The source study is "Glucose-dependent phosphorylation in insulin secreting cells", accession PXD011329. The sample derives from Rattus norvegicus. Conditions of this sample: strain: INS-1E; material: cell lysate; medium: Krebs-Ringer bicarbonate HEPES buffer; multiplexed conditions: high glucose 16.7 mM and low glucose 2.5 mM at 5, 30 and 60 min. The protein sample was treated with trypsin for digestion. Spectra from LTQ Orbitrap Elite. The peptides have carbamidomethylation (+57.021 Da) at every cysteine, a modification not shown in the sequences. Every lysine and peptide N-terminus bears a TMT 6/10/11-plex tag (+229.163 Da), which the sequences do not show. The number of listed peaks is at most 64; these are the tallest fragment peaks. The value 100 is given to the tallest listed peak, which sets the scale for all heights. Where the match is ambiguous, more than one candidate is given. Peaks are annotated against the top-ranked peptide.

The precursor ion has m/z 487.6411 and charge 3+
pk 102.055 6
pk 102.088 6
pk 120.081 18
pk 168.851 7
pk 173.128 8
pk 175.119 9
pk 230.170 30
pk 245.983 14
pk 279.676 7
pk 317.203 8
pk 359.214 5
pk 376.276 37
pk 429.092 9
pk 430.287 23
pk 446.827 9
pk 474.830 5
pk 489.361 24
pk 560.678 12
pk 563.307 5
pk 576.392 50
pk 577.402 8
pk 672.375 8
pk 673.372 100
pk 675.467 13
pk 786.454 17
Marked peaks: 376.276 y1 | 489.361 y2 | 576.392 y3 | 675.467 y4 | 317.203 b1 | 430.287 b2 | 673.372 b4 | 786.454 b5 | 230.170 intact tag
Rank 1: SIQDLVSLK, secure
Modified residues: only the fixed ones | Precursor mass error: -0.1 ppm | Explained intensity: 69% | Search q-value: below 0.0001 | Protein match: SEC63 homolog, protein translocation regulator (Sec63, A0A8I5ZYJ9) | Measured neutral mass: 1459.901 Da | Residues whose order the peaks leave open: Q3-D4